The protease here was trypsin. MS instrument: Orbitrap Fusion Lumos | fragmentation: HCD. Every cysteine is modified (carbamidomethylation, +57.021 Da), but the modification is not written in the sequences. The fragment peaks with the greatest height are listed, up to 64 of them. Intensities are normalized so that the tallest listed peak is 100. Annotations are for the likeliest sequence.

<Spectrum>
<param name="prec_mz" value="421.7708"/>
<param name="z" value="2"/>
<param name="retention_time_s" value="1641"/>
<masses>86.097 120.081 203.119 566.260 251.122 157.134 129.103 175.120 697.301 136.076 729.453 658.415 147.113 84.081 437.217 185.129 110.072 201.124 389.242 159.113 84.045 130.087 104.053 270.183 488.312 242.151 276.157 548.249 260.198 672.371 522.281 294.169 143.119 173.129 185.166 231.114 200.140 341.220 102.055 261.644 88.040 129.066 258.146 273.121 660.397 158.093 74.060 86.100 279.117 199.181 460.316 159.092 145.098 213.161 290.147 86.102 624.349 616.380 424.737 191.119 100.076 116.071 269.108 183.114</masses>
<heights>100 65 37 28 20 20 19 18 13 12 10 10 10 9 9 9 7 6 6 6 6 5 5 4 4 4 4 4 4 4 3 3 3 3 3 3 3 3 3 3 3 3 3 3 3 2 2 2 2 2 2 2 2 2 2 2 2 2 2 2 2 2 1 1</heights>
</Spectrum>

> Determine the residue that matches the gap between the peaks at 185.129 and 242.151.
For a gap of 57.022, the match is glycine (G), with residue mass 57.021.

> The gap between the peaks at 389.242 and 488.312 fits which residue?
The step is 99.070; valine (V) has residue mass 99.068 and matches it.

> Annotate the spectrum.
  147.113 y1
  276.157 y2
  389.242 y3
  488.312 y4
  658.415 y6
  729.453 y7
  185.129 b2
  242.151 b3
  129.103 y1-18
  130.087 y1-17
  258.146 y2-18
  157.134 a2
  270.183 internal GIV
  341.220 internal AGIV
  84.045 imm. E-18
  84.081 imm. K-17
  86.097 imm. L/I
  102.055 imm. E

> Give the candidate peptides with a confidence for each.
IAGIVLEK
Confidence in the match: secure, 99%